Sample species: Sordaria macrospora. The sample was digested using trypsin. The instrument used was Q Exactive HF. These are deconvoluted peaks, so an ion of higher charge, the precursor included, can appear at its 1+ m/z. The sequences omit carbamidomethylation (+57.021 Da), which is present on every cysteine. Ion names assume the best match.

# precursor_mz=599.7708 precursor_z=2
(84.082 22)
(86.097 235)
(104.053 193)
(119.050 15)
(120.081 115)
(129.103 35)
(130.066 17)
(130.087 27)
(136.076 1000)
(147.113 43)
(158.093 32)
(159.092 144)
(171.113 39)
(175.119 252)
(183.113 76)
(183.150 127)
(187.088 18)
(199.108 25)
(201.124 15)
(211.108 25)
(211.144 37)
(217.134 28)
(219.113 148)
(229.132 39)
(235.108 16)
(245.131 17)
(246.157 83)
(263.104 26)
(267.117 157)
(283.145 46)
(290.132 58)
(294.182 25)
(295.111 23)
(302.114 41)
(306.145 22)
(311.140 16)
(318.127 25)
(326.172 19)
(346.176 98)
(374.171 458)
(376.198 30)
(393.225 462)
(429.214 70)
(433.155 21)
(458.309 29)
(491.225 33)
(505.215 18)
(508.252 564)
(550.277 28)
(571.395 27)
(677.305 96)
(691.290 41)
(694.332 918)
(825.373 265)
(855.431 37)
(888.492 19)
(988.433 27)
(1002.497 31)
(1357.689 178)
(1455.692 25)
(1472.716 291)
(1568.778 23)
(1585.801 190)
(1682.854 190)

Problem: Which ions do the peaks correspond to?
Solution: 175.119: y1 +R | 246.157: y2 +A | 393.225: y3 +F | 508.252: y4 +D | 694.332: y5 +W | 825.373: y6 +M | 988.433: y7 +Y | 211.108: b2 +[Gln->pyro-Glu]-QV | 374.171: b3 +Y | 505.215: b4 +M | 691.290: b5 +W | 158.093: y1-17 | 229.132: y2-17 | 376.198: y3-17 | 491.225: y4-17 | 677.305: y5-17 | 183.113: a2 | 346.176: a3 | 219.113: internal FA | 235.108: internal DF-28 | 263.104: internal DF | 267.117: internal YM-28 | 290.132: internal MW-28 | 295.111: internal YM | 302.114: internal WD | 318.127: internal MW | 433.155: internal MWD | 104.053: Imm-M | 120.081: Imm-F | 136.076: Imm-Y | 159.092: Imm-W

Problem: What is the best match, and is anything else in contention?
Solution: [Gln->pyro-Glu]-QVYMWDFAR
Estimated confidence: confident
Not ruled out: none

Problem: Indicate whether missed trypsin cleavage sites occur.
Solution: No missed sites.

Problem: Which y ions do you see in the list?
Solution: y1, y2, y3, y4, y5, y6 and y7.

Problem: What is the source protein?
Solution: glutamate--tRNA ligase (SMACR_05130, A0A8S8ZMM9), residues 343 to 351.